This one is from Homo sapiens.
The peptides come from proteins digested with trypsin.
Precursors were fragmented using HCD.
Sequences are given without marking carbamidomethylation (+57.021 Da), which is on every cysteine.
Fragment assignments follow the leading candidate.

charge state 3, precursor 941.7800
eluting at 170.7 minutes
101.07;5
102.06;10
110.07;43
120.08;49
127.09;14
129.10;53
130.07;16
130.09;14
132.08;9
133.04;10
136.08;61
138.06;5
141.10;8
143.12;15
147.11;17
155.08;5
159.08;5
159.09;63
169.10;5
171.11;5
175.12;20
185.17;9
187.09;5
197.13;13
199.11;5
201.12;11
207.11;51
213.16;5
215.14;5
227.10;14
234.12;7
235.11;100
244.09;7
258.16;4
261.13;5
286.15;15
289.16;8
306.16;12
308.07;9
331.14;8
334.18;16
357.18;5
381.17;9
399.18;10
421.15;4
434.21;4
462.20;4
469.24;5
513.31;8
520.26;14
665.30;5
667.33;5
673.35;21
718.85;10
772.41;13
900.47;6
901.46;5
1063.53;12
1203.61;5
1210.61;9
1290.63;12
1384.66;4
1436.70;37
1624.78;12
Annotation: 235.11 b2, 159.09 immonium W, 136.08 immonium Y, 129.10 y1-18, 207.11 a2, 120.08 immonium F, 110.07 immonium H, 1436.70 y11, 673.35 y5, 147.11 y1, 286.15 internal VW, 143.12 internal AV-28, 520.26 b4, 227.10 internal PE, 130.09 y1-17, 772.41 y6, 1063.53 y8, 1624.78 y13, 133.04 immonium C(cam), 718.85 y11(2+), 102.06 immonium E, 1210.61 y9, 513.31 y4, 900.47 y7, 159.08 internal AS, 171.11 internal AV, 101.07 immonium Q, 667.33 b5, 199.11 internal TP, 261.13 internal M[Oxidation]L, 258.16 internal VW-28
Ranked matches:
* YAVWFGGSM[Oxidation]LASTPEFYQVCHTKK (very high, 99%)
PTMs: oxidation on M9; Calculated mass: 2822.3196 Da; Mass error: -0.5 ppm; Organism: Homo sapiens; Neutral mass: 2822.318 Da; Residues whose order the peaks leave open: Y1-A2, V3-W4, G6-A11, S12-T13, P14-E15, H21-K23